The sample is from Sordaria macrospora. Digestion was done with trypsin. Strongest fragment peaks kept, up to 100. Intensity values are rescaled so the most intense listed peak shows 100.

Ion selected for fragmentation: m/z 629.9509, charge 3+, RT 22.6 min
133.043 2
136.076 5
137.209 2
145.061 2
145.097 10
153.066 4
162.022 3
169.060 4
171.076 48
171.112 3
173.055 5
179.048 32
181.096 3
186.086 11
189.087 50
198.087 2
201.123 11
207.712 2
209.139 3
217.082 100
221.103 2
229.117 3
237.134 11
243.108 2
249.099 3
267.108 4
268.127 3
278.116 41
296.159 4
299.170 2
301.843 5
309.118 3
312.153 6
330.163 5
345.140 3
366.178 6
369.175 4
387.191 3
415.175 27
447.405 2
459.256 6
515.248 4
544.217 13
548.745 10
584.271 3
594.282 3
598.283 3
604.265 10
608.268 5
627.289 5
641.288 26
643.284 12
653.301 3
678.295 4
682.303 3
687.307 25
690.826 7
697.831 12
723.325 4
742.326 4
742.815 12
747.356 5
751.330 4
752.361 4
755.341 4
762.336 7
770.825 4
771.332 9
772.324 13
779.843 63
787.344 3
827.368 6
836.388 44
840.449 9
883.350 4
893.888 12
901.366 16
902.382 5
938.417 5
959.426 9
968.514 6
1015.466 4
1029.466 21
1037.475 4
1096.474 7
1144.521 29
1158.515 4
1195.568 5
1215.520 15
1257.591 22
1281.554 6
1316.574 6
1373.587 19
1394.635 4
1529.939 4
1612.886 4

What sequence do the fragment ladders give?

The neutral mass is 1886.831 Da for the 3+ precursor at m/z 629.9509.

Starting from water plus a proton (19.018), the y series reads from the C-terminus:
y1 179.048: +160.030 = C(+57.02)
y2 278.116: +99.068 = V
y3 415.175: +137.059 = H
y4 544.217: +129.042 = E
y5 643.284: +99.067 = V
y6 772.324: +129.040 = E
y7 901.366: +129.042 = E
y8 1029.466: +128.100 = K
y9 1158.515: +129.049 = E
y10 1215.520: +57.005 = G
y11 1316.574: +101.054 = T
y12 1373.587: +57.013 = G
Subtract the last y ion from the whole peptide (MH+): 514.25 = an unread stretch

Series: b; read from: N-terminus; start: a proton (1.007):
b2 217.082: +216.075 = a gap, perhaps D + T, or E + S
b3 330.163: +113.081 = L/I
b4 387.191: +57.028 = G
b5 515.248: +128.057 = Q

Sequence with mass gaps: <gap 216.075>LGQGTGEKEEVEHVC[Carbamidomethyl]. Any L could be I.

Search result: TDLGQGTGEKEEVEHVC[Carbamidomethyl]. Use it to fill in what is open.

The gap of 216.075 is TD, calculated 216.075.
Its calculated mass is 1886.832 Da, and the precursor gives 1886.831.

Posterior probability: 99%
Fragment ions: 179.048 [y1]; 278.116 [y2]; 415.175 [y3]; 544.217 [y4]; 643.284 [y5]; 772.324 [y6]; 901.366 [y7]; 1029.466 [y8]; 1158.515 [y9]; 1215.520 [y10]; 608.268 [y10^2+]; 1316.574 [y11]; 1373.587 [y12]; 687.307 [y12^2+]; 751.330 [y13^2+]; 779.843 [y14^2+]; 836.388 [y15^2+]; 893.888 [y16^2+]; 217.082 [b2]; 330.163 [b3]; 387.191 [b4]; 515.248 [b5]; 883.350 [y7-18]; 678.295 [y12-18^2+]; 742.326 [y13-18^2+]; 742.815 [y13-17^2+]; 770.825 [y14-18^2+]; 771.332 [y14-17^2+]; 827.368 [y15-18^2+]; 312.153 [b3-18]; 369.175 [b4-18]; 189.087 [a2]; 171.112 [internal LG]; 186.086 [internal GQ]; 201.123 [internal DL-28]; 209.139 [internal HV-28]; 229.117 [internal DL]; 237.134 [internal HV]; 243.108 [internal GQG]; 249.099 [internal EH-18]; 267.108 [internal EH]; 299.170 [internal LGQ]; 345.140 [internal GTGE]; 366.178 [internal VEH]; 133.043 [imm(C(cam))]